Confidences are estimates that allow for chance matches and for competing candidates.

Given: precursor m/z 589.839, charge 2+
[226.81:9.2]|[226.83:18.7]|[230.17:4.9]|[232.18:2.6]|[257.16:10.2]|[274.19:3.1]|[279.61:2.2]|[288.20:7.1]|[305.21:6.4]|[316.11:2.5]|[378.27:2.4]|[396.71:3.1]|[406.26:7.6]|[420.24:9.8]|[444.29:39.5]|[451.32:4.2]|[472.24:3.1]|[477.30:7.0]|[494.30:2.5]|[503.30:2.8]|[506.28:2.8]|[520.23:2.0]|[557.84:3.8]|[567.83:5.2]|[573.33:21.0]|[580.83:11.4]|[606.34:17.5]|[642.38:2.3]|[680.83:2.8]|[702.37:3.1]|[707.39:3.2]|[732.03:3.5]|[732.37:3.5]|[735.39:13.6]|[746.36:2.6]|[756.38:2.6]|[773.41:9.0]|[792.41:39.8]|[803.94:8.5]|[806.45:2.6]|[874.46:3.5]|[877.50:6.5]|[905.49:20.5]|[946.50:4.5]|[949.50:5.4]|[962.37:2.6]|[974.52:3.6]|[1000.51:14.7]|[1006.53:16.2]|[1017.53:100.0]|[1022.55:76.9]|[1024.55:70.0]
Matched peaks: 274.19 y2; 444.29 y4; 573.33 y5; 702.37 y6; 773.41 y7; 406.26 b1; 477.30 b2; 606.34 b3; 735.39 b4; 792.41 b5; 905.49 b6; 257.16 y2-NH3; 378.27 a1; 877.50 a6; 580.83 prec-H2O++; 316.11 internal-EEG; 305.21 intact tag
Putative peptide: [+304.2071]-TAEEGIVR
ID confidence: near certain
PTMs: a TMTpro tag on the N-terminus | Explained intensity: 35% | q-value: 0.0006 | Order not fixed by the main ion series: V7-R8

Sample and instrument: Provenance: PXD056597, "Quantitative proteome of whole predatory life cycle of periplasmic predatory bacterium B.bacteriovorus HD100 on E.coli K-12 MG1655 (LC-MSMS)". Sample organism: Bdellovibrio bacteriovorus HD100. Proteins were proteolysed with trypsin. Tandem mass spectra were obtained on Orbitrap Fusion Lumos.